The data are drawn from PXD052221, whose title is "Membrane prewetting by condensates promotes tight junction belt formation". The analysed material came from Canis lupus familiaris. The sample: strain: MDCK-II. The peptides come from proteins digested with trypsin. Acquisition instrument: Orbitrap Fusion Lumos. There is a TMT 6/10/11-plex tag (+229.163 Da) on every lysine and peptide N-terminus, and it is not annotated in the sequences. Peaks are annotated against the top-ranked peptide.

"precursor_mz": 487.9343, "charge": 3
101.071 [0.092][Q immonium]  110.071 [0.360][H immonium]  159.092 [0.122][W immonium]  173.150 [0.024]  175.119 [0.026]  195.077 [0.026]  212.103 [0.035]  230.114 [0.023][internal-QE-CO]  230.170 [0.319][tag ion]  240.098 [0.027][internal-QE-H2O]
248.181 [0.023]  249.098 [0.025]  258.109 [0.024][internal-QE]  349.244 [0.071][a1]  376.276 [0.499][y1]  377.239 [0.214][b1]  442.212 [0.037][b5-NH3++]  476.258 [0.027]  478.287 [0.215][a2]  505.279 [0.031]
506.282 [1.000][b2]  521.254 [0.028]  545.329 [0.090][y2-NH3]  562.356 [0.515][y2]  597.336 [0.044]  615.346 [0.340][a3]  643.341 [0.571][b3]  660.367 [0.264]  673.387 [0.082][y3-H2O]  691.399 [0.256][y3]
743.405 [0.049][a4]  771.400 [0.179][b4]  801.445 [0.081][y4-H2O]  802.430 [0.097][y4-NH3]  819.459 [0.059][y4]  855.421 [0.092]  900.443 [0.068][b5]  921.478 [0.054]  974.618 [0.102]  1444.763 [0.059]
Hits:
#1 FEHQEWK: 99%
Monoisotopic mass: 1460.7818 Da; Matched intensity: 86%; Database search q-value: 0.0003; Protein: Signal recognition particle subunit SRP68 (SRP68, Q00004); Protein positions: 196-202